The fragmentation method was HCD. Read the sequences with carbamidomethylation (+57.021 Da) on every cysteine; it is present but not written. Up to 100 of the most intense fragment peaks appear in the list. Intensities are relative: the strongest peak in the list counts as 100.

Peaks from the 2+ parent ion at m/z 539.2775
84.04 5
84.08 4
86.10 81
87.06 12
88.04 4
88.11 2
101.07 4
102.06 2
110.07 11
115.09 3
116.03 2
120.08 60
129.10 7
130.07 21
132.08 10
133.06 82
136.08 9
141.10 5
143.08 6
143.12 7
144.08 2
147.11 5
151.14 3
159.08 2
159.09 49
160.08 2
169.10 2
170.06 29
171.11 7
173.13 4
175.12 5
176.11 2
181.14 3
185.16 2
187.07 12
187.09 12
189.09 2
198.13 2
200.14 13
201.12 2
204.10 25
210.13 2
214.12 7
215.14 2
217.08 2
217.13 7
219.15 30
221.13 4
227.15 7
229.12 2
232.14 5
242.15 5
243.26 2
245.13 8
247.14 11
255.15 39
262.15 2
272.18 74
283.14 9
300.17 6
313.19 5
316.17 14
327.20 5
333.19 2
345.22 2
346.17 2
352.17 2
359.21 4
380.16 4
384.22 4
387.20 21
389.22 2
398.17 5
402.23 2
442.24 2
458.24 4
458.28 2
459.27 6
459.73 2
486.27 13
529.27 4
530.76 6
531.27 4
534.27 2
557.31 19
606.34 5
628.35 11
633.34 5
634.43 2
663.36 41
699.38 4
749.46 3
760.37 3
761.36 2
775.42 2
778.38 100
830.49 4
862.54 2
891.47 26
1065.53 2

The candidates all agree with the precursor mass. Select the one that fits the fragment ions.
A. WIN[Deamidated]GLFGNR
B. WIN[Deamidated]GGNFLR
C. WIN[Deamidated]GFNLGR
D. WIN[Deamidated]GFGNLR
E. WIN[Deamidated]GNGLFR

C

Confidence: very strong
Peak identities:
86.10 imm L/I
87.06 imm N
120.08 imm F
143.12 int. LG-28
159.09 imm W
171.11 int. LG
175.12 y1
201.12 int. IN[Deamidated]-28
229.12 int. IN[Deamidated]
232.14 y2
272.18 a2
300.17 b2
345.22 y3
387.20 a3
398.17 b3-17
442.24 y4-17
459.27 y4
530.76 precursor-17^2
606.34 y5
663.36 y6
761.36 y7-17
778.38 y7
891.47 y8